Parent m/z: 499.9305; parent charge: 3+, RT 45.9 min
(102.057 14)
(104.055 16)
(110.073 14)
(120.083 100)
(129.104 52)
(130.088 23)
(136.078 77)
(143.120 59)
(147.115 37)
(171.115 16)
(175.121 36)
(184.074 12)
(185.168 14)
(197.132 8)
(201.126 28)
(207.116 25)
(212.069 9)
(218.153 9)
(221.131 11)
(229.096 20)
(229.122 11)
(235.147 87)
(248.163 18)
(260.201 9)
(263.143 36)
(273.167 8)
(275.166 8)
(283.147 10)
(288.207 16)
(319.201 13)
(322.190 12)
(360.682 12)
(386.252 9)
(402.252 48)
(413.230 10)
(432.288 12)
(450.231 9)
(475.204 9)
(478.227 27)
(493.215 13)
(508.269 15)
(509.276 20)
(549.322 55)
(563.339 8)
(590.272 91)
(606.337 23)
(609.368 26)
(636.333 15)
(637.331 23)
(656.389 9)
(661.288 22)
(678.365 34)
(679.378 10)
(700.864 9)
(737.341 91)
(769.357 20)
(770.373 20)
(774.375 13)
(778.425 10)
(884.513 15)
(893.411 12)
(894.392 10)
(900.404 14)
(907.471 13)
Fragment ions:
ion	m/z
y1 +K	147.115
y2 +T	248.163
y3 +A	319.201
y4 +L	432.288
y7 +C[Carbamidomethyl]SV	778.425
y8 +E	907.471
y12++	700.864
b4	478.227
b6++ +IE	360.682
y1-H2O	129.104
y1-NH3	130.088
a4	450.231
immonium E	102.057
immonium H	110.073
Candidates:
#1 PGWHIEC[Carbamidomethyl]SVLATK	90%
Intensity explained: 17%
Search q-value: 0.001
Protein's organism: Carnobacterium maltaromaticum
Residues the ladder does not order: G2-H4, C7-V9

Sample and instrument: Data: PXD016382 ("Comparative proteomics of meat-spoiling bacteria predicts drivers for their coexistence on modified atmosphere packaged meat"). Experimental condition: material: bacterial cells; medium: meat simulation medium; time: exponential growth phase. The peptides come from proteins digested with trypsin. Run on Q Exactive HF-X, fragmented with HCD.